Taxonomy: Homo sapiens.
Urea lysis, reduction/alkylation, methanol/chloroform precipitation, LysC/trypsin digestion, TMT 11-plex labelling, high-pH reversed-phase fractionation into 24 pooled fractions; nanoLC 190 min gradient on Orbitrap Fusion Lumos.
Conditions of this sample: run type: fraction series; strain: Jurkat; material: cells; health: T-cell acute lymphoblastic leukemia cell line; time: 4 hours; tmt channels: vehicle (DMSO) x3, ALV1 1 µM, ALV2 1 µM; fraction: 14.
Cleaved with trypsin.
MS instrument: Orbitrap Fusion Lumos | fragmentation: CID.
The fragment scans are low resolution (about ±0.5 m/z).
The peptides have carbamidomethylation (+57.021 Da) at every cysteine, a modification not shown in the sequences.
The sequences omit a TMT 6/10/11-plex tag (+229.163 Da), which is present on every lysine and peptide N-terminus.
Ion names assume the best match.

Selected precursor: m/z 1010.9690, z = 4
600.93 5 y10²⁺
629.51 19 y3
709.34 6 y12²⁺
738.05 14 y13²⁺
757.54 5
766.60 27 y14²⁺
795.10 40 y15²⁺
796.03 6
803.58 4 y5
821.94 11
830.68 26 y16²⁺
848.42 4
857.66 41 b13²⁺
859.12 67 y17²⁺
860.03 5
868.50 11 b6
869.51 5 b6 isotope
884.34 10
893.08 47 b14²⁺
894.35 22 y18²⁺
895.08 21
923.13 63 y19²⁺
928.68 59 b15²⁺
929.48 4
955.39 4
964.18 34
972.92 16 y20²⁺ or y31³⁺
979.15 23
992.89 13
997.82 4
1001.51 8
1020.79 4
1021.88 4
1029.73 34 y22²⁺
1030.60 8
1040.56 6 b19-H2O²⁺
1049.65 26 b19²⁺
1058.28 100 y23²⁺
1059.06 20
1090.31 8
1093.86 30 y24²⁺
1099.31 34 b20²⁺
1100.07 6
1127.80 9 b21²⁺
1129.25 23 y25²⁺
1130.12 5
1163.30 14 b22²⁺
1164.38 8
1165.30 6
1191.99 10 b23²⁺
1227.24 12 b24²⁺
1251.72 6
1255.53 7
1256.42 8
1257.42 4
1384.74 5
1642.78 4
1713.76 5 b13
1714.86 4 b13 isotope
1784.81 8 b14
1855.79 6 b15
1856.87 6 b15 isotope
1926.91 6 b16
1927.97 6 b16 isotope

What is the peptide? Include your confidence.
{"DFGYGVEEEEEEAAAAGGGVGAGAGGGCGPGGADSSKPR": "confident"}

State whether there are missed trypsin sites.
No.